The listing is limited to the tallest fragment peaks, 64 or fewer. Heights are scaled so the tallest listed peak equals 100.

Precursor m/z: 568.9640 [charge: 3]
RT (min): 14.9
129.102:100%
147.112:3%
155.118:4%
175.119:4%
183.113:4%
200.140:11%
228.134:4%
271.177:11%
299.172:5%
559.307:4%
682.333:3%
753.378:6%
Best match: AKAAGVSEAVFDRGGNR
ID confidence: strong, 90%
Calculated monoisotopic mass: 1703.8703 Da | Precursor error: -0.1 ppm | Bond coverage: 4 of 16 | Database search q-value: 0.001 | Precursor neutral mass: 1703.870 Da
Ions assigned: 175.12 = y1; 183.11 = b2-NH3; 200.14 = b2; 228.13 = AGV internal; 271.18 = b3; 299.17 = AAGV internal; 559.31 = y5; 753.38 = y15++

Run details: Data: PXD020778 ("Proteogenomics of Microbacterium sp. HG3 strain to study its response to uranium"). The sample originates from Microbacterium sp. Enzyme used for proteolysis: trypsin. Spectrometer: Q Exactive HF.